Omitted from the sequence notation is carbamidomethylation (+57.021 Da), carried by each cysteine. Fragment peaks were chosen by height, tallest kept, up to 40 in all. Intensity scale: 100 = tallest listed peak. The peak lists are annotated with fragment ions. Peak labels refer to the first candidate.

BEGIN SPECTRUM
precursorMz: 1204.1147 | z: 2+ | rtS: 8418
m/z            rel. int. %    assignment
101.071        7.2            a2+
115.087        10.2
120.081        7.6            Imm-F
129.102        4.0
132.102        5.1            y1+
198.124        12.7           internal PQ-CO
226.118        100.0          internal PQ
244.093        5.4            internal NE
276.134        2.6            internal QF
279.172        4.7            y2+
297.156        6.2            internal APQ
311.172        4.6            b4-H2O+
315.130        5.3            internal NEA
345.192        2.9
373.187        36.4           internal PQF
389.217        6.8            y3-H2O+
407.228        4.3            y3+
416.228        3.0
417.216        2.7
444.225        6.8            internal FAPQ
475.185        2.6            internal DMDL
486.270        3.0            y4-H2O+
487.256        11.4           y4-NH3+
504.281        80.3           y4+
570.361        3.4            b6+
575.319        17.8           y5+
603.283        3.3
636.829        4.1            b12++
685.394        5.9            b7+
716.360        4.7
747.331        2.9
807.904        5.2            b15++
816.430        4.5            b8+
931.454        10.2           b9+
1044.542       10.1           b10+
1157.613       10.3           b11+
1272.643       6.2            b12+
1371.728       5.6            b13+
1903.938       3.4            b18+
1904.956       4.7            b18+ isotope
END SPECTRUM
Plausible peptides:
1) AGLSLKDMDLIDVNEAFAPQFL (99%)
PTMs: none
Error: +0.3 ppm
Bonds covered: 14 of 21
Protein: 3-ketoacyl-CoA thiolase, mitochondrial (Acaa2, Q8BWT1)
Organism: Mus musculus
Observed mass: 2406.215 Da
Cleavage: one end was not made by the enzyme

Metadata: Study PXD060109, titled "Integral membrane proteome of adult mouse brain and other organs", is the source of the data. Source organism: Mus musculus. Recorded for this sample: genotype: wild type; material: heart; extract: integral membrane fraction (carbonate-extracted); time: adult. enzyme=trypsin.